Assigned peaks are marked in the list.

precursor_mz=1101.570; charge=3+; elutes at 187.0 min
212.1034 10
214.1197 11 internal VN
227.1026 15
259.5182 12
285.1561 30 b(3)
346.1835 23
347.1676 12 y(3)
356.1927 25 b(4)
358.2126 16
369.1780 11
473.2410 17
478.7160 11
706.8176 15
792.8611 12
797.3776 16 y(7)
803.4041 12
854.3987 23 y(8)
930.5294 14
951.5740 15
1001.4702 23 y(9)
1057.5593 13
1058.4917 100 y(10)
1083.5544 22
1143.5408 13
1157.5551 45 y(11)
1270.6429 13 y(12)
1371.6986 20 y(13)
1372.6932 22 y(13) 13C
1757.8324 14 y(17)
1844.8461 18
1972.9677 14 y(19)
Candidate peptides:
#1 AVNAFINVVTSTLKSGDDVTLVGFGTFTTGDR | 90%
Elemental formula: C146H232N38O49; Explained intensity: 60%; Cleavages seen: 12 of 31; Species: Chlorobaculum tepidum; Stretches of unproven order: A1-N3, F5-L13, K14-S15, G16-V19, T26-T29, G30-R32

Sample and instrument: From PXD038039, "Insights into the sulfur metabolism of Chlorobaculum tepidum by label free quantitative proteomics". Organism(s): Chlorobaculum tepidum TLS. Sample details: material: whole cell lysate; time: 40 hours post incubation. Proteolysis: trypsin. Fragmentation: HCD.